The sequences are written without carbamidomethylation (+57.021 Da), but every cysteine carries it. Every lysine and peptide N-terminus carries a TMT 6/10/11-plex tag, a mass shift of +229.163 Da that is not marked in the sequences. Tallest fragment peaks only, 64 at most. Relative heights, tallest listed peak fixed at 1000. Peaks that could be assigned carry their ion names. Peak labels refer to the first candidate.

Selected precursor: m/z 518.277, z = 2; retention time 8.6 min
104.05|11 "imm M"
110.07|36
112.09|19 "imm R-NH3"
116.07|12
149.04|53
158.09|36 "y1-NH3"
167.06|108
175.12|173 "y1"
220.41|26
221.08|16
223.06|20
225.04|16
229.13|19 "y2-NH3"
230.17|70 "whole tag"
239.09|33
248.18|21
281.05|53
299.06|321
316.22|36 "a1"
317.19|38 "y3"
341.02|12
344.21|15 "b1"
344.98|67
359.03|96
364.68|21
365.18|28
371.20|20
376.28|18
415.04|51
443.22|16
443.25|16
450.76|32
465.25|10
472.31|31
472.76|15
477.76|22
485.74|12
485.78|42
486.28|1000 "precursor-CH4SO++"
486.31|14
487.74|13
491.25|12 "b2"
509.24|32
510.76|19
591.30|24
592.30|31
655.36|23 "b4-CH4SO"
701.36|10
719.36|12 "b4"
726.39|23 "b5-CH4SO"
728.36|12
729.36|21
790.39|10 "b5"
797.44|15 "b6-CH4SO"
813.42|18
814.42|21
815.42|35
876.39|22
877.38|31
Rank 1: NM[+15.9949]VEAAR
Posterior probability: 90%
Formula: C39[13C]4H75N12[15N]O14S
Explained intensity: 50%
Cleavages seen: 5 of 6
Protein: 5-methyltetrahydropteroyltriglutamate--homocysteine methyltransferase (metE, A0ABX6NJU3)
Order not fixed by the main ion series: V3-E4

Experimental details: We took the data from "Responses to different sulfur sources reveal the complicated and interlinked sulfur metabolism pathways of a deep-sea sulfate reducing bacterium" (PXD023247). Source species: Oceanidesulfovibrio marinus. Experimental condition: run type: fraction series; strain: CS1; material: cells. Proteins were digested with trypsin. Spectra were recorded on Q Exactive Plus using HCD fragmentation.